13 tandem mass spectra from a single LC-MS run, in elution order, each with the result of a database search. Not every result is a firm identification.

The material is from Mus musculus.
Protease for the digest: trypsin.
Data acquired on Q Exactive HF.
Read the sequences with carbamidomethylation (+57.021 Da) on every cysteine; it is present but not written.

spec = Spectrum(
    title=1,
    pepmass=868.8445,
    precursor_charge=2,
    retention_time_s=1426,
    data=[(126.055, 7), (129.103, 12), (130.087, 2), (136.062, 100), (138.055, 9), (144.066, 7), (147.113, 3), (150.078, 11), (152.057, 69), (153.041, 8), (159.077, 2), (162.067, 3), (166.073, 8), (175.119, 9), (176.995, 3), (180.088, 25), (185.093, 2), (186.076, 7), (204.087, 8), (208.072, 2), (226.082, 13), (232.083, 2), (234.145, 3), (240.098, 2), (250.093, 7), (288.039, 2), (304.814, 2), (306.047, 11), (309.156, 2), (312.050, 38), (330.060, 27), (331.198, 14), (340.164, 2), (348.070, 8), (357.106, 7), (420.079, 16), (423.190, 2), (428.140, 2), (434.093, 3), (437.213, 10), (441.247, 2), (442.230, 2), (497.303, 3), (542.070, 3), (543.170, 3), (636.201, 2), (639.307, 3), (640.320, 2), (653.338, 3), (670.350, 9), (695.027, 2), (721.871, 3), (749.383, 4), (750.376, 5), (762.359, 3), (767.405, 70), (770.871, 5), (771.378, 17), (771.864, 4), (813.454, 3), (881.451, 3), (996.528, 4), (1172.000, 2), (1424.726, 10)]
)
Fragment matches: 147.113 (y1 +K) | 234.145 (y2 +S) | 331.198 (y3 +P) | 670.350 (y6 +PNQ) | 767.405 (y7 +P) | 881.451 (y8 +N) | 129.103 (y1-18) | 130.087 (y1-17) | 441.247 (y4-18) | 442.230 (y4-17) | 750.376 (y7-17) | 428.140 (b5-18) | 543.170 (b6-18) | 159.077 (a2)
Ranked matches:
- DADSGDS[Phospho]QNPPNQPSK	about even
- DADS[Phospho]GDSQNPPNQPSK	about even
The doubt is over which residue is modified.

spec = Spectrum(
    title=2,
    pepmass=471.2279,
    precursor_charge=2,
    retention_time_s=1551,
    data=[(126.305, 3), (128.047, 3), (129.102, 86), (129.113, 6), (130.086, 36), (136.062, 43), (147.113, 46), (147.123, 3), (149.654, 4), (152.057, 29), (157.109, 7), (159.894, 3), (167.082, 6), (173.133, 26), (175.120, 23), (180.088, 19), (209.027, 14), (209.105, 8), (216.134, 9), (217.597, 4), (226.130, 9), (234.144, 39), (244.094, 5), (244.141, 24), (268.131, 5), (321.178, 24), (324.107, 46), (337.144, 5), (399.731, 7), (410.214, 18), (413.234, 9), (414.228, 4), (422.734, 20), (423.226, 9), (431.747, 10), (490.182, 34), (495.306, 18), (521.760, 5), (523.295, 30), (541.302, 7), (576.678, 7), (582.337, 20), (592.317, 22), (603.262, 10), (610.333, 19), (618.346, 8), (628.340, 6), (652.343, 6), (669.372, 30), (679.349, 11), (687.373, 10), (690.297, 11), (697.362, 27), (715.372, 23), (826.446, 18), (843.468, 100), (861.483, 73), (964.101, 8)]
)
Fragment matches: 147.113 (y1 +K) | 234.144 (y2 +S) | 321.178 (y3 +S) | 618.346 (y6 +PSL) | 324.107 (b2 +RS[Phospho]) | 129.102 (y1-18) | 130.086 (y1-17) | 216.134 (y2-18) | 687.373 (y7-98) | 226.130 (b2-98) | 410.214 (b4-98) | 490.182 (b4-18) | 523.295 (b5-98) | 603.262 (b5-18) | 610.333 (b6-98) | 690.297 (b6-18) | 697.362 (b7-98) | 129.113 (a1)
Ranked matches:
- RS[Phospho]PSLSSK	highly likely
Chemical formula: C35H65N12O16P
Calculated monoisotopic mass: 940.4379 Da
Protein: Serine/arginine repetitive matrix protein 1 (Srrm1, Q52KI8)

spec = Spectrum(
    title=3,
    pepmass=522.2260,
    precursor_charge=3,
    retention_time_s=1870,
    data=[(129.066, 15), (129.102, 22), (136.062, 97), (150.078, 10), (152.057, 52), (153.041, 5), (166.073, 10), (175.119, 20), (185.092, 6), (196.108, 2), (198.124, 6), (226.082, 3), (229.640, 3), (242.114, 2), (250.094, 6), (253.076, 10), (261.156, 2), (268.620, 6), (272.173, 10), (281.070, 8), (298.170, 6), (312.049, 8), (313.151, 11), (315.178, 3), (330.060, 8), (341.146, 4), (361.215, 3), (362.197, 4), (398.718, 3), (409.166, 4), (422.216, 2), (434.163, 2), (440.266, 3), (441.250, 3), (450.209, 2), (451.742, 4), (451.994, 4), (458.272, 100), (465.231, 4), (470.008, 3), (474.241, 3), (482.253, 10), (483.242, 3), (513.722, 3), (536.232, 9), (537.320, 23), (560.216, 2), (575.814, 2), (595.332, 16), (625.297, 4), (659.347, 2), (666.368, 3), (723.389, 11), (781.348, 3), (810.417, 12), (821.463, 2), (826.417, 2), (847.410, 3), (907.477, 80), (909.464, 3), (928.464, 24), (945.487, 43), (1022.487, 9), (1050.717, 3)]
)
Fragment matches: 175.119 (y1 +R) | 361.215 (y3 +SV) | 458.272 (y4 +P) | 229.640 (y4(2+)) | 595.332 (y5 +H) | 298.170 (y5(2+)) | 666.368 (y6 +A) | 723.389 (y7 +G) | 362.197 (y7(2+)) | 810.417 (y8 +S) | 907.477 (y9 +P) | 1022.487 (y10 +D) | 440.266 (y4-18) | 441.250 (y4-17) | 560.216 (b5-98) | 242.114 (internal PSG) | 313.151 (internal PSGA) | 450.209 (internal PSGAH)
Ranked matches:
- S[Phospho]CSKDPSGAHPSVR	more likely than not
- SCS[Phospho]KDPSGAHPSVR	less likely
The doubt is over which residue is modified.
Protein: KH domain-containing, RNA-binding, signal transduction-associated protein 1 (Khdrbs1, Q60749)

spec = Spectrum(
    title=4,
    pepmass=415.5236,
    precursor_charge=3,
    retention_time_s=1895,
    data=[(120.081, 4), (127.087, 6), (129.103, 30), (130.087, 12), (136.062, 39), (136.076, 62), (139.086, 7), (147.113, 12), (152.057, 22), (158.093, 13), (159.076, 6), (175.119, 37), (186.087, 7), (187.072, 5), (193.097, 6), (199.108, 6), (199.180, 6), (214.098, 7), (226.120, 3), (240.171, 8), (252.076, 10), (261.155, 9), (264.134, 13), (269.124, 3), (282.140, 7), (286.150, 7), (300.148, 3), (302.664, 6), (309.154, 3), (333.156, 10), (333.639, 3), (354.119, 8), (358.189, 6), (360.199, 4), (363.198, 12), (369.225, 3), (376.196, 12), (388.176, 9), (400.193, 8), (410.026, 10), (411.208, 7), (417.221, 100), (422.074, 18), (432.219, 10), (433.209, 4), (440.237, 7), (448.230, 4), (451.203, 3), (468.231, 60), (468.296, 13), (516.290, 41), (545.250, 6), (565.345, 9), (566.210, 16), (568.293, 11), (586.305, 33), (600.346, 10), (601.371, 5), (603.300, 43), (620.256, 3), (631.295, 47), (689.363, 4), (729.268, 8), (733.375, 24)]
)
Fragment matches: 175.119 (y1 +R) | 360.199 (y3 +GQ) | 417.221 (y4 +G) | 516.290 (y5 +V) | 566.210 (b5) | 729.268 (b6 +Y) | 158.093 (y1-17) | 286.150 (y2-17) | 400.193 (y4-17) | 411.208 (b4-98) | 468.231 (b5-98) | 631.295 (b6-98) | 186.087 (internal GQ) | 136.076 (imm Y)
Ranked matches:
- S[Phospho]RGQGYVGGQR	almost certain
Chemical formula: C47H78N19O19P
Calculated monoisotopic mass: 1243.5459 Da

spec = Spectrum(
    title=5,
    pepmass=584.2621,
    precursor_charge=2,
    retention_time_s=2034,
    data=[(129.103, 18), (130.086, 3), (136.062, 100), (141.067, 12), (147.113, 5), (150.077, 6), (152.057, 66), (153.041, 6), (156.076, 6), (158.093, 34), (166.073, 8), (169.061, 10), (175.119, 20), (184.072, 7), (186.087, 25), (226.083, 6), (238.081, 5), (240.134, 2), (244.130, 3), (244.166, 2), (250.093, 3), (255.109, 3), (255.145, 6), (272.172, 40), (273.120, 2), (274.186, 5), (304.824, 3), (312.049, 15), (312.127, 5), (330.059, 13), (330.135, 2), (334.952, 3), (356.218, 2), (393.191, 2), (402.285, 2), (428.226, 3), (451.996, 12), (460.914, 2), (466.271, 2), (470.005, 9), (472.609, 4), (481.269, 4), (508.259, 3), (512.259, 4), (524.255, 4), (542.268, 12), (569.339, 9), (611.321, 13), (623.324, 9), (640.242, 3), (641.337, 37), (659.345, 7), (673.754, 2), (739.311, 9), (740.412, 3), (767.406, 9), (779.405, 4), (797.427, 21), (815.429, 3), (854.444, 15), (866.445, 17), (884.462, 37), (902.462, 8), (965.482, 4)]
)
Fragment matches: 175.119 (y1 +R) | 272.172 (y2 +P) | 640.242 (y5 +NSS[Phospho]) | 739.311 (y6 +V) | 186.087 (b2 +NA) | 273.120 (b3 +S) | 330.135 (b4 +G) | 255.145 (y2-17) | 428.226 (y4-98) | 542.268 (y5-98) | 641.337 (y6-98) | 740.412 (y7-98) | 797.427 (y8-98) | 884.462 (y9-98) | 169.061 (b2-17) | 255.109 (b3-18) | 312.127 (b4-18) | 158.093 (a2) | 244.130 (internal SGV)
Ranked matches:
- NASGVVNSS[Phospho]PR	more likely than not
- NASGVVNS[Phospho]SPR	less likely
The doubt is over which residue is modified.
Protein: Macoilin (Maco1, Q7TQE6)

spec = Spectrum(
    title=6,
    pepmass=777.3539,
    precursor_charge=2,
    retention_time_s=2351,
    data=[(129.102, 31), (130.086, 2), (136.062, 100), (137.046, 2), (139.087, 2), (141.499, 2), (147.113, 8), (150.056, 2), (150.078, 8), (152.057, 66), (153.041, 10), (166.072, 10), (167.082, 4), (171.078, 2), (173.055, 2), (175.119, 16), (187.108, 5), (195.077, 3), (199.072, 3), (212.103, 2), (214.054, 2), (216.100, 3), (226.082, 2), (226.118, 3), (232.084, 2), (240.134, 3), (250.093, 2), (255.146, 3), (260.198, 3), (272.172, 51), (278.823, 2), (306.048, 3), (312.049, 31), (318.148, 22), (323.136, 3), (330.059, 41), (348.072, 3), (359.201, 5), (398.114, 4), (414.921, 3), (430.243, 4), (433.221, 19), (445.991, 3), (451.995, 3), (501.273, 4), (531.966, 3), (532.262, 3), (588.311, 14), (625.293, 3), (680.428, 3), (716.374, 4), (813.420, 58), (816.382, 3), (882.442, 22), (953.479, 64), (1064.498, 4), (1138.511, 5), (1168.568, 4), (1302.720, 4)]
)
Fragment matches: 175.119 (y1 +R) | 272.172 (y2 +P) | 359.201 (y3 +S) | 430.243 (y4 +A) | 501.273 (y5 +A) | 588.311 (y6 +S) | 716.374 (y7 +Q) | 813.420 (y8 +P) | 187.108 (b2 +VS) | 255.146 (y2-17) | 882.442 (y9-98) | 953.479 (y10-98) | 1168.568 (y12-98)
Ranked matches:
- VSTSQAS[Phospho]PQSAASPR	almost certain
Chemical formula: C59H101N20O27P
Calculated monoisotopic mass: 1552.6883 Da
Protein: RB1-inducible coiled-coil protein 1 (Rb1cc1, Q9ESK9)

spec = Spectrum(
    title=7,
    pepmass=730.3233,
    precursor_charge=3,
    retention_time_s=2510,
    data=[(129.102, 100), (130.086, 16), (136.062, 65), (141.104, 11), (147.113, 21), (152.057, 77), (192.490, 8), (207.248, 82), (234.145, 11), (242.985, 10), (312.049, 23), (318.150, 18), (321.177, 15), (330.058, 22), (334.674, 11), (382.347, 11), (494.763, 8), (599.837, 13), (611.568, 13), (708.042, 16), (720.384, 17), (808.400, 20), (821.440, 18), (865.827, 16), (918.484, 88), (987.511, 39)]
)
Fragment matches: 147.113 (y1 +K) | 234.145 (y2 +S) | 321.177 (y3 +S) | 720.384 (y7) | 821.440 (y8 +T) | 918.484 (y9 +P) | 334.674 (b5(2+)) | 129.102 (y1-18) | 130.086 (y1-17) | 987.511 (y10-98) | 808.400 (b7-98)
Ranked matches:
- KNCHKS[Phospho]APTS[Phospho]PTATNISSK	more likely than not
- KNCHKS[Phospho]APT[Phospho]SPTATNISSK	less likely
- KNCHKSAPT[Phospho]S[Phospho]PTATNISSK	less likely
The doubt is over which residue is modified.
Protein: Inactive tyrosine-protein kinase PEAK1 (Peak1, Q69Z38)

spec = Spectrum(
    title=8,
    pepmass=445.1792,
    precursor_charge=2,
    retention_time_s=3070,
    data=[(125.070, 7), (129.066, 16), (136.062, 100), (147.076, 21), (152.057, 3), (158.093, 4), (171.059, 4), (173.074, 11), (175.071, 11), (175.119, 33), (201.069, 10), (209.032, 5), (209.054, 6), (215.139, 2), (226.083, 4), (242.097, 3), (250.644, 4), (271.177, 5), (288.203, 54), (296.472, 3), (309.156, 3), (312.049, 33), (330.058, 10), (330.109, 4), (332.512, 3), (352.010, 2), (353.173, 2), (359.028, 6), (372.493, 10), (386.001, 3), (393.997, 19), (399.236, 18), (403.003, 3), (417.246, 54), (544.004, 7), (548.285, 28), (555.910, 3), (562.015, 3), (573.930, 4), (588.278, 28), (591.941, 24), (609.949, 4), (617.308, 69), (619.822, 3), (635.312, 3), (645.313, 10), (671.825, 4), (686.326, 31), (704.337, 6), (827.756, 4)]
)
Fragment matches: 175.119 (y1 +R) | 288.203 (y2 +I) | 417.246 (y3 +E) | 548.285 (y4 +M) | 175.071 (b2 +SS) | 158.093 (y1-17) | 271.177 (y2-17) | 399.236 (y3-18) | 617.308 (y5-98) | 309.156 (y5-98(2+)) | 704.337 (y6-98) | 147.076 (a2)
Ranked matches:
- SSS[Phospho]MEIR	almost certain
Chemical formula: C31H57N10O16PS
Calculated monoisotopic mass: 888.3412 Da
Protein: Guanine nucleotide exchange factor for Rab-3A (Rab3il1, Q8VDV3)

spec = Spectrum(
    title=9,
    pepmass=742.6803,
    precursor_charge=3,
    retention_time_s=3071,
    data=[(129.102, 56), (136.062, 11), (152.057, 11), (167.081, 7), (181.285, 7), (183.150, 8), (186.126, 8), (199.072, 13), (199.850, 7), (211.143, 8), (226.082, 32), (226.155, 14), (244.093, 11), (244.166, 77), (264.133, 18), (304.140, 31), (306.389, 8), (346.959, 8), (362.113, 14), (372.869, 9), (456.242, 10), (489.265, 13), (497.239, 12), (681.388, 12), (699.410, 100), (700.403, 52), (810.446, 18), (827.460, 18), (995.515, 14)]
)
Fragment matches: 244.166 (y2 +PK) | 489.265 (y5 +SGT) | 699.410 (y7 +PL) | 827.460 (y8 +Q) | 244.093 (b2 +EN) | 129.102 (y1-18) | 226.155 (y2-18) | 681.388 (y7-18) | 810.446 (y8-17) | 226.082 (b2-18) | 183.150 (internal PL-28) | 211.143 (internal PL) | 362.113 (internal PPS[Phospho]) | 456.242 (internal PLSGT)
Ranked matches:
- ENPPS[Phospho]PHSNSSGKQPLSGTPK	about even
- ENPPSPHSNS[Phospho]SGKQPLSGTPK	less likely
- ENPPSPHSNSS[Phospho]GKQPLSGTPK	less likely
- ENPPSPHS[Phospho]NSSGKQPLSGTPK	less likely
The doubt is over which residue is modified.
Protein: Swi5-dependent recombination DNA repair protein 1 homolog (Sfr1, Q8BP27)

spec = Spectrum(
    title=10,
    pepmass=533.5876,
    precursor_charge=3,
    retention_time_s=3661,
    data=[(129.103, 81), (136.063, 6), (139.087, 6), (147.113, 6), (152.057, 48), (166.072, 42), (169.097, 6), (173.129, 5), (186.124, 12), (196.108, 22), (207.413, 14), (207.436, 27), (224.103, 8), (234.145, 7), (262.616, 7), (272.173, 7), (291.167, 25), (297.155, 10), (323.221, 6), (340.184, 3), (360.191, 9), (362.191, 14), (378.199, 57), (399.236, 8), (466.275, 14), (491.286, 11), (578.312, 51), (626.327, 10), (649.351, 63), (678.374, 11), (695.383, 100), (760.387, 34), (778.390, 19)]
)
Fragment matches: 147.113 (y1 +K) | 234.145 (y2 +S) | 291.167 (y3 +G) | 378.199 (y4 +S) | 491.286 (y5 +I) | 578.312 (y6 +S) | 649.351 (y7 +A) | 778.390 (y8 +E) | 186.124 (b2 +GK) | 399.236 (b5 +GGV) | 129.103 (y1-18) | 360.191 (y4-18) | 760.387 (y8-18) | 169.097 (b2-17) | 626.327 (b8-98) | 362.191 (b9-98(2+))
Ranked matches:
- GKGGVTGS[Phospho]PEASISGSK	highly likely
- GKGGVT[Phospho]GSPEASISGSK	less likely
The doubt is over which residue is modified.
Chemical formula: C62H108N19O28P
Calculated monoisotopic mass: 1597.7349 Da
Protein: AHNAK nucleoprotein (Ahnak, E9Q616)

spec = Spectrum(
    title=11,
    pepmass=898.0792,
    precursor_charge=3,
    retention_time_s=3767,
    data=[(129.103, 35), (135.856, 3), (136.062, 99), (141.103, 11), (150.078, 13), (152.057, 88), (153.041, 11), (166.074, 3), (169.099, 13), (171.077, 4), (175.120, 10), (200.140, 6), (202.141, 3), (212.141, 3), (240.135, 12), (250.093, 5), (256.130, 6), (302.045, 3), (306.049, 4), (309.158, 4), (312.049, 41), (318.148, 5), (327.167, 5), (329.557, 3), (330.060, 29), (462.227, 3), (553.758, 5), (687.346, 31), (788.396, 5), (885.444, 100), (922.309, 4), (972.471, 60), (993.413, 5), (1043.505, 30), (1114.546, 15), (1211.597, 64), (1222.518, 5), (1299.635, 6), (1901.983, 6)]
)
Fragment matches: 175.120 (y1 +R) | 462.227 (y4 +SAE) | 687.346 (y6 +PQ) | 788.396 (y7 +T) | 885.444 (y8 +P) | 972.471 (y9 +S) | 1043.505 (y10 +A) | 1114.546 (y11 +A) | 1211.597 (y12 +P) | 200.140 (b2 +AK) | 141.103 (internal PA-28) | 169.099 (internal PA) | 240.135 (internal PAA) | 256.130 (internal ASP) | 309.158 (internal TPQ-18) | 327.167 (internal TPQ)
Ranked matches:
- AKPAAQSEEETATS[Phospho]PAASPTPQSAER	about even
- AKPAAQS[Phospho]EEETATSPAASPTPQSAER	less likely
- AKPAAQSEEETAT[Phospho]SPAASPTPQSAER	less likely
- AKPAAQSEEET[Phospho]ATSPAASPTPQSAER	less likely
The doubt is over which residue is modified.
Protein: Eukaryotic translation initiation factor 3 subunit B (Eif3b, Q8JZQ9)

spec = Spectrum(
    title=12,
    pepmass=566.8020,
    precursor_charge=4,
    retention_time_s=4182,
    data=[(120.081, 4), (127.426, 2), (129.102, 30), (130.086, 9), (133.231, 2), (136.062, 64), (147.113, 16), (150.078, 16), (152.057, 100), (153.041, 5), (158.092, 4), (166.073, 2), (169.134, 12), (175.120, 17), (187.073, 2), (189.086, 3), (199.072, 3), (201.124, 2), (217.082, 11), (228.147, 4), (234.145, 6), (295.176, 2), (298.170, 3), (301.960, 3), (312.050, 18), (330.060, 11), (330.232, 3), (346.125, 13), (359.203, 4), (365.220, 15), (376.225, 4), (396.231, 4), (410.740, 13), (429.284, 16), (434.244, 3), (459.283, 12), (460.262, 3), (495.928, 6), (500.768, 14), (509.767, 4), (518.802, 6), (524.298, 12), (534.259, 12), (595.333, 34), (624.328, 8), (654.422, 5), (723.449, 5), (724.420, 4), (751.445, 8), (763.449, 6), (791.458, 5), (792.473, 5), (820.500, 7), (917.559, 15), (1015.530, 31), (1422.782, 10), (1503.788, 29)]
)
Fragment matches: 147.113 (y1 +K) | 429.284 (y4 +PGK) | 654.422 (y6 +PK) | 1015.530 (y9 +PPS[Phospho]) | 228.147 (b2 +AR) | 396.231 (b4 +PA) | 524.298 (b5 +Q) | 595.333 (b6 +A) | 298.170 (b6(2+)) | 791.458 (b8 +PV) | 129.102 (y1-18) | 130.086 (y1-17) | 723.449 (y7-98) | 820.500 (y8-98) | 917.559 (y9-98) | 459.283 (y9-98(2+)) | 346.125 (internal SEE)
Ranked matches:
- ARPAQAPVSEELPPS[Phospho]PKPGKK	almost certain
Chemical formula: C97H163N28O32P
Calculated monoisotopic mass: 2263.1726 Da
Protein: WASH complex subunit 2 (Washc2, Q6PGL7)

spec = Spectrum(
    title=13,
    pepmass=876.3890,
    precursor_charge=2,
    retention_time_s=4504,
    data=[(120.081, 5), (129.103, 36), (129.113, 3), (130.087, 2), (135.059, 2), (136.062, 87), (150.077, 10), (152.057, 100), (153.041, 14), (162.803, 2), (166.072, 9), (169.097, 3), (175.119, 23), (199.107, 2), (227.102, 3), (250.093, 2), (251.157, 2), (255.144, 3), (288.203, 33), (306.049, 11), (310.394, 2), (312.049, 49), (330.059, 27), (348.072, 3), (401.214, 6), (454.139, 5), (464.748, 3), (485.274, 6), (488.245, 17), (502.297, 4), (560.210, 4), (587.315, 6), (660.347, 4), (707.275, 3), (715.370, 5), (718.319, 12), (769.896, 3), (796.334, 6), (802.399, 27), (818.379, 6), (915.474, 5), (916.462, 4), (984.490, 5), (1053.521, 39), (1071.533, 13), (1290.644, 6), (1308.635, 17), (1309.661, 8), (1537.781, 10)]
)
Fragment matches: 175.119 (y1 +R) | 401.214 (y3 +PE) | 488.245 (y4 +S) | 587.315 (y5 +V) | 715.370 (y6 +Q) | 802.399 (y7 +S) | 915.474 (y8 +I) | 1071.533 (y10-98) | 485.274 (b5-98) | 129.113 (imm R)
Ranked matches:
- KTSS[Phospho]VSS[Phospho]ISQVSPER	less likely
- KTS[Phospho]SVSS[Phospho]ISQVSPER	less likely
- KTS[Phospho]SVS[Phospho]SISQVSPER	less likely
- KTSS[Phospho]VS[Phospho]SISQVSPER	less likely
The doubt is over which residue is modified.